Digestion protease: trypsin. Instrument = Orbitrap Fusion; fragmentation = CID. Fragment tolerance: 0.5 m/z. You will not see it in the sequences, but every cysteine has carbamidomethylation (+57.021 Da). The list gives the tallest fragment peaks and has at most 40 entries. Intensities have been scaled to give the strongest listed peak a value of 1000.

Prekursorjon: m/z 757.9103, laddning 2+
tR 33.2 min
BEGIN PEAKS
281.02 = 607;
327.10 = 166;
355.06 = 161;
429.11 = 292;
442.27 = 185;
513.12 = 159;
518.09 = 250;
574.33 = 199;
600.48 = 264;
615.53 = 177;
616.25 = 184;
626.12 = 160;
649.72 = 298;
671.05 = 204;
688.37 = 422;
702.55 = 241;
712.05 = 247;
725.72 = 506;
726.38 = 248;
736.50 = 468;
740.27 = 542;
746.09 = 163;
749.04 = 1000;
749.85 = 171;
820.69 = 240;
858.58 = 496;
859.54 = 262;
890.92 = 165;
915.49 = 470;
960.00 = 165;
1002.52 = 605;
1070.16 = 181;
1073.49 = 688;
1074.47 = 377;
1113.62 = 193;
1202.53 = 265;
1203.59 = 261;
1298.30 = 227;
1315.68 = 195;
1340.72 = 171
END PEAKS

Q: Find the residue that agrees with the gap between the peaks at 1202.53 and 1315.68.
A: The match is leucine or isoleucine (L/I): gap 113.15, residue mass 113.08.

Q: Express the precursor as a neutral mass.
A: 1513.806 Da, the result of (m/z minus 1.00728) times 2.

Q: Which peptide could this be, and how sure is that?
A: AKLEASGGINGDNLR
Confidence: firm

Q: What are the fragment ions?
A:
442.27 b4
574.33 y5
600.48 b6
671.05 b14^2
688.37 y6
749.04 precursor-H2O^2
858.58 y8
859.54 y8 M+1
915.49 y9
1002.52 y10
1073.49 y11
1074.47 y11 M+1
1113.62 b12
1202.53 y12
1315.68 y13
1340.72 b14

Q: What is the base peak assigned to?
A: Assignment for m/z 749.04: precursor-H2O^2, i.e. the whole peptide after loss of water.

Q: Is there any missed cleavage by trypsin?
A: Missed cleavage count: 1; located after K2.

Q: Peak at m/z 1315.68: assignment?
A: The identity of the m/z 1315.68 peak is y13: the last 13 residues (LEASGGINGDNLR), charge 1+.

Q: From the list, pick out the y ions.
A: y5, y6, y8, y9, y10, y11, y12 and y13.